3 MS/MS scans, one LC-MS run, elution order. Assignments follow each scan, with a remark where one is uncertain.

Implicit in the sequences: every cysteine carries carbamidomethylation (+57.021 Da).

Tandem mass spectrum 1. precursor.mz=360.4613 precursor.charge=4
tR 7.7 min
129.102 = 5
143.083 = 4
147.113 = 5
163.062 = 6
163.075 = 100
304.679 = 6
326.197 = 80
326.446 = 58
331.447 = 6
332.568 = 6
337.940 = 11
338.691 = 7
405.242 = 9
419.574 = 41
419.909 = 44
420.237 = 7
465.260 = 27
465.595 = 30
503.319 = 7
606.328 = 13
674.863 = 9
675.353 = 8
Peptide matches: no reliable match

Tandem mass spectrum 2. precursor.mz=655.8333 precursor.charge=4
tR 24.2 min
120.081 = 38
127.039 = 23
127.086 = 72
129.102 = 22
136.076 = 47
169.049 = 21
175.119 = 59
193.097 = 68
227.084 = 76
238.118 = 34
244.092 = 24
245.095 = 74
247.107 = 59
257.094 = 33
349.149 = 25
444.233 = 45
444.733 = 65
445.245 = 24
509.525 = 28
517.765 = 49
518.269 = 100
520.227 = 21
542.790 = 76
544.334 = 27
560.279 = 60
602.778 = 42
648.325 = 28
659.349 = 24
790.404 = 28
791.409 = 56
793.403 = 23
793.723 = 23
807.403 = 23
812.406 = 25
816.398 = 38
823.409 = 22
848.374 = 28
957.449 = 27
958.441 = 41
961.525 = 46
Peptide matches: unassigned

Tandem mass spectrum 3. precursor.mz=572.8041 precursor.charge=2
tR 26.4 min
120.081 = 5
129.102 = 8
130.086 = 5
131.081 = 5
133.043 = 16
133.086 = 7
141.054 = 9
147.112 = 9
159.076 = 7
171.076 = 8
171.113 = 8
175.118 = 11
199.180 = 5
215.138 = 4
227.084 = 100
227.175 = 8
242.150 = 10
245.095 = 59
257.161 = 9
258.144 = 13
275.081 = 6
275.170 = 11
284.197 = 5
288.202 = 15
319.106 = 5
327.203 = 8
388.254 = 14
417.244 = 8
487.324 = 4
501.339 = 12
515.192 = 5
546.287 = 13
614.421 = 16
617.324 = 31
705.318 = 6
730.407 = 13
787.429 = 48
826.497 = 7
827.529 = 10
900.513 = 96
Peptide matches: unidentified

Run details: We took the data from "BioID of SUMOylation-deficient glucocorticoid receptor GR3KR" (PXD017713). Source organism: Homo sapiens. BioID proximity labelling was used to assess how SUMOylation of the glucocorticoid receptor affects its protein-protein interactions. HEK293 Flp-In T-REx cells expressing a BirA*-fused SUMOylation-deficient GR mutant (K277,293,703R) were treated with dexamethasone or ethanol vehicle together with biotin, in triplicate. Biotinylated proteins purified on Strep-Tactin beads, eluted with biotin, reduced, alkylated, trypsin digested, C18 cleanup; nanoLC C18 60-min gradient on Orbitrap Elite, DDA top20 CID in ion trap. Experimental condition: strain: Flp-In 293 T-REx; material: cells; genotype: BirA*-GR3KR SUMOylation-deficient glucocorticoid receptor (K277,293,703R), tetracycline-inducible; treatment: vehicle (ethanol); time: 6 h; extract: Strep-Tactin biotin pull-down. Digested with trypsin. Spectra were recorded on LTQ Orbitrap Elite using HCD fragmentation.